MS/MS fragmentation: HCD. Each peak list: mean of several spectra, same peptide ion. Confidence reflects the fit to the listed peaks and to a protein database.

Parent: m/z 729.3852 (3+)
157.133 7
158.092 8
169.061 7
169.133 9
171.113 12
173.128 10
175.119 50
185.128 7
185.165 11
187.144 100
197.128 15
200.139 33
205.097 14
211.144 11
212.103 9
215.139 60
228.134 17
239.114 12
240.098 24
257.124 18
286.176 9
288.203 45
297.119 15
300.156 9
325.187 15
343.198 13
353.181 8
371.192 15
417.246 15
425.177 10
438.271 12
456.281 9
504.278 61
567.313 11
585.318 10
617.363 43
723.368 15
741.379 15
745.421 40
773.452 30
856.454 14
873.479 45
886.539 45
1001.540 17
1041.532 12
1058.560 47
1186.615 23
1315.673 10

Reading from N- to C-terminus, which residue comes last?
The residue is arginine (R).

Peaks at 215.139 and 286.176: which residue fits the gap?
It works out to 71.037, which fits alanine (A) (residue mass 71.037).

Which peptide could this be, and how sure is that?
1. TLAGLESSIQQGQQQLSELR, very high, 99%

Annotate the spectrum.
internal LA-CO at 157.133; y1-NH3 at 158.092; internal GL at 171.113; y1 at 175.119; internal LA at 185.128; a2 at 187.144; b2-H2O at 197.128; b2 at 215.139; internal QQ at 257.124; b3 at 286.176; y2 at 288.203; internal GLE at 300.156; b4-H2O at 325.187; b4 at 343.198; internal AGLE at 371.192; y3 at 417.246; b5-H2O at 438.271; b5 at 456.281; y4 at 504.278; b6-H2O at 567.313; b6 at 585.318; y5 at 617.363; b8-H2O at 741.379; y6 at 745.421; y7-NH3 at 856.454; y7 at 873.479; y8 at 1001.540; y9-NH3 at 1041.532; y9 at 1058.560; y10 at 1186.615

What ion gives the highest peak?
The peak at m/z 187.144 belongs to a2, i.e. the first 2 residues (TL), charge 1+, minus CO.

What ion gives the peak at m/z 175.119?
You are looking at y1 at m/z 175.119, which corresponds to the last residue (R), charge 1+.

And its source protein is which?
Murein hydrolase activator EnvC (envC, P37690), residues 211 to 230.